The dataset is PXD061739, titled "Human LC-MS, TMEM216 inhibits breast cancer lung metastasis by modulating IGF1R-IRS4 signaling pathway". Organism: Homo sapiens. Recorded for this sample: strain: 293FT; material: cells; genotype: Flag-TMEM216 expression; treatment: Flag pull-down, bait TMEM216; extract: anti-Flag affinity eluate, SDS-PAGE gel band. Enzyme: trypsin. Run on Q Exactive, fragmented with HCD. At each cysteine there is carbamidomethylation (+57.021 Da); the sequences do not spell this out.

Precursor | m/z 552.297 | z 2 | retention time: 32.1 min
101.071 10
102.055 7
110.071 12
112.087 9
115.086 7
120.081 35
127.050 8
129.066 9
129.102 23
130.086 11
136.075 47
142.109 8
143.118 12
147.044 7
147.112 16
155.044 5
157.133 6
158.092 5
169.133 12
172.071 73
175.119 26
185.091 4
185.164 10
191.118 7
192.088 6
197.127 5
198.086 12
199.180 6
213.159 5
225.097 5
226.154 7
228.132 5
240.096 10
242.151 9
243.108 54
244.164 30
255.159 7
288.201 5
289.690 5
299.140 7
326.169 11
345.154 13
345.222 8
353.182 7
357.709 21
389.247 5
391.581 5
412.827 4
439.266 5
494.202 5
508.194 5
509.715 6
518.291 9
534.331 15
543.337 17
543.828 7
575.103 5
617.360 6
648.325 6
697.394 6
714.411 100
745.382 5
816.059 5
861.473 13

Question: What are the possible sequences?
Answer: GNAFPVEITR
Probability correct: 0.99

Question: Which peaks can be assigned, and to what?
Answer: 714.411 = y6 | 172.071 = b2 | 243.108 = b3 | 120.081 = imm F | 175.119 = y1 | 357.709 = y6++ | 861.473 = y7 | 169.133 = internal-PV-CO | 326.169 = internal-PVE | 518.291 = y4 | 112.087 = imm R-NH3 | 102.055 = imm E | 617.360 = y5 | 197.127 = internal-PV | 158.092 = y1-NH3 | 389.247 = y3 | 155.044 = b2-NH3 | 225.097 = b3-H2O